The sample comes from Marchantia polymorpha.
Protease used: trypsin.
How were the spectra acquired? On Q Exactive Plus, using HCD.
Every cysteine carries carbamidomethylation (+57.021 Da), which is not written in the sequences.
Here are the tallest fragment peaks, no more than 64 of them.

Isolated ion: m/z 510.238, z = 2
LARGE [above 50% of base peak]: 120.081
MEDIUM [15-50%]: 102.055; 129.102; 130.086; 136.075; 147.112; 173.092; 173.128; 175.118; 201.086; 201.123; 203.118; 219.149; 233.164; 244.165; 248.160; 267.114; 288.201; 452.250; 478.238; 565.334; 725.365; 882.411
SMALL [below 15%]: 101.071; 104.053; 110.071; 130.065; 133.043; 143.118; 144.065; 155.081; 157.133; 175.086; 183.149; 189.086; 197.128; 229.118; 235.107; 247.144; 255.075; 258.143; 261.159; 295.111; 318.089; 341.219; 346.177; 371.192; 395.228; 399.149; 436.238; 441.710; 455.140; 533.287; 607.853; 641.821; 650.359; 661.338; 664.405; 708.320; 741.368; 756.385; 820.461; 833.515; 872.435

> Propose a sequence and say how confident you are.
M[+15.9949]FCIGFTK
ID confidence: firm

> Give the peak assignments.
y1 at 147.112; y2 at 248.160; y3 at 395.228; y4 at 452.250; y5 at 565.334; y6 at 725.365; y7 at 872.435; b2 at 295.111; b3 at 455.140; y1-18 at 129.102; y1-17 at 130.086; b6-64 at 708.320; a2 at 267.114; parent-64(2+) at 478.238; immonium M at 104.053; immonium F at 120.081; immonium C(cam) at 133.043

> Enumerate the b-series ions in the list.
b2 and b3.

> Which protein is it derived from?
Small ribosomal subunit protein eS1 (AXG93_4666s1090, A0A176W283), residues 137 to 144; number of other genes with the same peptide: 1.

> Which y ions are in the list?
y1, y2, y3, y4, y5, y6 and y7.